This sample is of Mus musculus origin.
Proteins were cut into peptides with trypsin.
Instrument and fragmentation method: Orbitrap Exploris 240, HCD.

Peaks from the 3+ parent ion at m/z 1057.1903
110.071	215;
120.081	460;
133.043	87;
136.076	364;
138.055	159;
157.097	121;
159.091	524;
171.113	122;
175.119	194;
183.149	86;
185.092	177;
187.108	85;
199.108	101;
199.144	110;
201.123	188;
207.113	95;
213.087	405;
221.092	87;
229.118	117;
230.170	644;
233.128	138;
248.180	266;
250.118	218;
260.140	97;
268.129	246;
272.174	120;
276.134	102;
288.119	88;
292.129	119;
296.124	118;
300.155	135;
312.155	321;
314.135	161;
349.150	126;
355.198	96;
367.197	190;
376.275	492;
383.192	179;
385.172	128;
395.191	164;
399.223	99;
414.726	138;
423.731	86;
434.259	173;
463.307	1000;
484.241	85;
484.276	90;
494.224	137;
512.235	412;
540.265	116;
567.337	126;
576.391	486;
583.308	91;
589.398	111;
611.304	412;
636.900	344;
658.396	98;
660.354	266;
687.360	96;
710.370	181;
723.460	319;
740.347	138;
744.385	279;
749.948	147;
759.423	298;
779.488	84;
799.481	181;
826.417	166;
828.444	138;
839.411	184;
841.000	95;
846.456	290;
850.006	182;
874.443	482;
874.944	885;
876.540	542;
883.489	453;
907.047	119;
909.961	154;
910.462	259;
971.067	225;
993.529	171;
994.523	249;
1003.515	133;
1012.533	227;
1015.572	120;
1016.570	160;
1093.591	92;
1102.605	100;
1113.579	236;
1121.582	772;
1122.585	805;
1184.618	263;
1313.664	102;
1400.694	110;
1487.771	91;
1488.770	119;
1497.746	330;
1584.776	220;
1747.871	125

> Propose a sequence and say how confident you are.
1. VEPDVAEVVGYQWLSPSEATEC(+57.02)FLSK(+229.16): confident, 99%

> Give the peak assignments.
376.275 (y1), 463.307 (y2), 576.391 (y3), 723.460 (y4), 883.489 (y5), 1012.533 (y6), 1113.579 (y7), 1184.618 (y8), 1313.664 (y9), 1400.694 (y10), 1497.746 (y11), 1584.776 (y12), 229.118 (b2), 540.265 (b5), 611.304 (b6), 740.347 (b7), 839.411 (b8), 994.523 (y6-18), 201.123 (a2), 583.308 (a6), 288.119 (internal SEA), 296.124 (internal PSE-18), 300.155 (internal VAE), 312.155 (internal PDV), 314.135 (internal PSE), 349.150 (internal GYQ), 383.192 (internal PDVA), 385.172 (internal PSEA), 399.223 (internal VAEV), 512.235 (internal PDVAE), 120.081 (F immonium), 133.043 (C(cam) immonium), 136.076 (Y immonium), 159.091 (W immonium), 230.170 (tag ion)

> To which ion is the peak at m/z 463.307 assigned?
m/z 463.307 is identified as y2, representing the last 2 residues (SK), charge 1+.

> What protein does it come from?
Acyl-coenzyme A diphosphatase NUDT19 (Nudt19, P11930), residues 206 to 231.

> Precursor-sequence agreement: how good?
The calculated value is m/z 1057.1916, and the resulting error is -1.2 ppm.

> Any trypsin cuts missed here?
Missed cleavages: none.